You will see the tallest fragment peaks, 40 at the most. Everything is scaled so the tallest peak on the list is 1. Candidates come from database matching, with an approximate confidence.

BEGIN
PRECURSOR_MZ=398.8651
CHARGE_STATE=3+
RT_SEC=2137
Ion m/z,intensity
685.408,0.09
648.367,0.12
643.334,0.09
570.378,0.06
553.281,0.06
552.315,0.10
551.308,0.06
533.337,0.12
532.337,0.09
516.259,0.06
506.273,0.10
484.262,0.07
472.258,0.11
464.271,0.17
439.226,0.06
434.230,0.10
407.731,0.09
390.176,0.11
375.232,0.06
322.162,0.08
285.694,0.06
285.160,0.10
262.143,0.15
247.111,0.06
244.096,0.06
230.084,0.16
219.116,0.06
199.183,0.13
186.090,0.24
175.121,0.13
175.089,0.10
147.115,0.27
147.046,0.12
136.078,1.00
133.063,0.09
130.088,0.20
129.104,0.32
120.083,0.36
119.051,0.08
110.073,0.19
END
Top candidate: YM(ox)QLHMIDK
Probability: 0.98
Other candidates: none close
Mods: oxidation on M2 | Mass error: +13.5 ppm | Share of listed intensity explained: 48% | Bond coverage: 6 of 8 | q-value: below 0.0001 | Protein match: Glycine--tRNA ligase beta subunit (glyS, A0ABS7V3V9) | Protein positions: 664-672 | Taxon: Leuconostoc gelidum | Observed mass: 1193.573 Da | Residues whose order the peaks leave open: M2-L4
Annotated peaks: 136.078: immonium Y | 129.104: y1-H2O | 147.115: y1 | 130.088: y1-NH3 | 110.073: immonium H | 262.143: y2 | 506.273: y4 | 434.230: y7-NH3++ | 643.334: y5 | 322.162: y5++ | 484.262: y8-CH4SO++ | 516.259: y8++ | 247.111: b2-CH4SO | 375.232: y3

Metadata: The protease here was trypsin. Instrument used: Q Exactive HF-X. Fragmentation used: HCD.